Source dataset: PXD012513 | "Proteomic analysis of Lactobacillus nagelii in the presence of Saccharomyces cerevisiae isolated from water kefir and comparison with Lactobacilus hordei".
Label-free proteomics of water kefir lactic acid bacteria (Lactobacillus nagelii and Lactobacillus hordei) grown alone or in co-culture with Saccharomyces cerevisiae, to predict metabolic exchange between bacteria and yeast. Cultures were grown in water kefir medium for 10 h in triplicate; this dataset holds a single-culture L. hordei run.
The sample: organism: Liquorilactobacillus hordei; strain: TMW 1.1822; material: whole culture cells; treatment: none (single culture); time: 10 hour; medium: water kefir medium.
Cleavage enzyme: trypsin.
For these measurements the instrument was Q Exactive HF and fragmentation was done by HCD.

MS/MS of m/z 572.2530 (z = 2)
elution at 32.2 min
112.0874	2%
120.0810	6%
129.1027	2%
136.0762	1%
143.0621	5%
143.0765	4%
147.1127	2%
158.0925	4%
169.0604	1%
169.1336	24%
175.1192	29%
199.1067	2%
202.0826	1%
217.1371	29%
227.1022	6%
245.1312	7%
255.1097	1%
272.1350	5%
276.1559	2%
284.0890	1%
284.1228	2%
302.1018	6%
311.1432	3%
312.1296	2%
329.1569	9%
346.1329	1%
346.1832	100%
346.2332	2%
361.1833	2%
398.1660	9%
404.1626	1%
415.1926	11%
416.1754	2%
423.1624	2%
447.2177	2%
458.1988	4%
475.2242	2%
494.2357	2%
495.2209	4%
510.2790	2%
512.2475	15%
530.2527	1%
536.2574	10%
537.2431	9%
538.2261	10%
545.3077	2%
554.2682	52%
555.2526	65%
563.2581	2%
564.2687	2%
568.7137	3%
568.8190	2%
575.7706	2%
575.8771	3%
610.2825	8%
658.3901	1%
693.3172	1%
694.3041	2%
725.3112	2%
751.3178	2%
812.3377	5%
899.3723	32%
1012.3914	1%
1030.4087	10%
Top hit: IMSSDYGNEK
ID confidence: near certain
Modified residues: none
Formula: C47H74N12O19S
Calculated monoisotopic mass: 1142.4914 Da
Error: +0.1 ppm
Matched intensity: 21%
Backbone bonds with an ion: 8 of 9
From protein: Uncharacterized protein (BSQ49_05215, A0A3Q8CC21)
Residues whose order the peaks leave open: G7-N8
Explained peaks:
112.0874	2% "?"
120.0810	6% "?"
129.1027	2% "y1-H2O"
136.0762	1% "imm(Y)"
143.0621	5% "?"
143.0765	4% "?"
147.1127	2% "y1"
158.0925	4% "?"
169.0604	1% "?"
169.1336	24% "?"
175.1192	29% "?"
199.1067	2% "?"
202.0826	1% "?"
217.1371	29% "a2"
227.1022	6% "?"
245.1312	7% "b2"
255.1097	1% "?"
272.1350	5% "?"
276.1559	2% "y2"
284.0890	1% "?"
284.1228	2% "?"
302.1018	6% "?"
311.1432	3% "?"
312.1296	2% "?"
329.1569	9% "?"
346.1329	1% "?"
346.1832	100% "?"
346.2332	2% "?"
361.1833	2% "?"
398.1660	9% "y7-NH3²⁺"
404.1626	1% "?"
415.1926	11% "?"
416.1754	2% "?"
423.1624	2% "?"
447.2177	2% "y4"
458.1988	4% "?"
475.2242	2% "?"
494.2357	2% "?"
495.2209	4% "?"
510.2790	2% "?"
512.2475	15% "?"
530.2527	1% "?"
536.2574	10% "?"
537.2431	9% "?"
538.2261	10% "?"
545.3077	2% "?"
554.2682	52% "?"
555.2526	65% "?"
563.2581	2% "?"
564.2687	2% "?"
568.7137	3% "?"
568.8190	2% "?"
575.7706	2% "?"
575.8771	3% "?"
610.2825	8% "y5"
658.3901	1% "?"
693.3172	1% "?"
694.3041	2% "?"
725.3112	2% "y6"
751.3178	2% "?"
812.3377	5% "y7"
899.3723	32% "y8"
1012.3914	1% "y9-H2O"
1030.4087	10% "y9"